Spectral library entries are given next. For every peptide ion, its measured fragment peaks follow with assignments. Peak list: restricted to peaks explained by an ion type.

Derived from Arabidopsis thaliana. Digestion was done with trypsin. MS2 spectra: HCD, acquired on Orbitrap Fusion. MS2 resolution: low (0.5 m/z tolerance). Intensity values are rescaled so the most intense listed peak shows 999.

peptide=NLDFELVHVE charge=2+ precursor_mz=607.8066
200.29[467] a2
211.15[238] b2-NH3
228.07[693] b2
247.07[106] y2
326.12[143] b3-NH3
343.19[225] b3
384.17[999] y3
385.08[209] y3 iso1
483.23[223] y4
596.36[232] y5
597.35[100] y5 iso1
707.40[107] y6-H2O
725.38[364] y6
726.33[180] y6 iso1
872.48[369] y7
873.54[220] y7 iso1
987.43[686] y8
988.50[503] y8 iso1
1100.53[79] y9
Match confidence: 99%